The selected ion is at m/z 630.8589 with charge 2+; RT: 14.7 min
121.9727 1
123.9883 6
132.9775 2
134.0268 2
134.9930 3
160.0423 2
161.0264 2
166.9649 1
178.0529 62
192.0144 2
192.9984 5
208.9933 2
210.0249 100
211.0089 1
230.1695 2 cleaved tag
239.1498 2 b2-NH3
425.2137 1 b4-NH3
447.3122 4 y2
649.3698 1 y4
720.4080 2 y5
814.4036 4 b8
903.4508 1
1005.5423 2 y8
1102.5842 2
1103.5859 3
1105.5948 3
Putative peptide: VRGEVASDAK(+229.16) (highly likely)
Chemical formula: C50[13C]4H94N15[15N]O18
Monoisotopic mass: 1259.7037 Da
Precursor error: -0.3 ppm
Matched intensity: 9%
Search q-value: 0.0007
Source protein: Galectin-1 (Lgals1, P16045)
Organism: Mus musculus
Neutral mass: 1259.703 Da
Residues the ladder does not order: V1-R2, G3-V5, S7-D8, A9-K10

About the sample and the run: Sampled organism(s): Mus musculus. Tissue lysis in RIPA, acetone precipitation, trypsin digestion, TMT11plex labelling, ZIC-HILIC glycopeptide enrichment; Vanquish Neo nanoLC, Orbitrap Exploris 240, DDA stepped HCD. Recorded for this sample: strain: C57BL/6N; sex: male and female mixed in TMT set. Proteins were cut into peptides with trypsin. Instrument: Orbitrap Exploris 240 (fragmentation by HCD).